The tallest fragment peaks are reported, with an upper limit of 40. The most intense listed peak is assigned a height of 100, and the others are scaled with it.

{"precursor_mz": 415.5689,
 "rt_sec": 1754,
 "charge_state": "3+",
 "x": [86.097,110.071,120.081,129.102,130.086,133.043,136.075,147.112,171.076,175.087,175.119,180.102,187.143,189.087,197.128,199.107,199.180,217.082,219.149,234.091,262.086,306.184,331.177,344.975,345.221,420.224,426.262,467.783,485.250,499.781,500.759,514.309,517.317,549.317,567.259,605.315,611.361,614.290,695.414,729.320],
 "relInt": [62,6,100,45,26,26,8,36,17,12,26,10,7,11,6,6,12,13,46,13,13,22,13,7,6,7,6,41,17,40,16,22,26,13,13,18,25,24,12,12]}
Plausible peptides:
* FVM(ox)RPPQVVR (99%)
Modified residues: oxidation on M3 | Elemental formula: C56H93N17O13S | Theoretical neutral mass: 1243.6859 Da | Precursor error: -0.9 ppm | Backbone bonds with an ion: 5 of 9 | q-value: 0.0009 | Protein match: Eukaryotic translation initiation factor 2 subunit 2 (100120982, A0A7M7IWJ0) | Protein's organism: Nasonia vitripennis | Observed mass: 1243.685 Da | Order not shown by the fragments: P5-V9
Peak assignments: 120.081 [imm F] | 219.149 [a2] | 467.783 [y8-CH4SO(2+)] | 499.781 [y8(2+)] | 517.317 [y9-CH4SO(2+)] | 175.119 [y1] | 549.317 [y9(2+)] | 695.414 [y6] | 426.262 [y7(2+)]

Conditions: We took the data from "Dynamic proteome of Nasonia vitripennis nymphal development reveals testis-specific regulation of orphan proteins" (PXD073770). The sample derives from Nasonia vitripennis. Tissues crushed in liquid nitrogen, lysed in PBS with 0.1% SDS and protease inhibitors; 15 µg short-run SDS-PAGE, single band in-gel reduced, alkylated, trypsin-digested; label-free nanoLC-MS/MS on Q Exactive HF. enzyme=trypsin. Recorded on Q Exactive HF.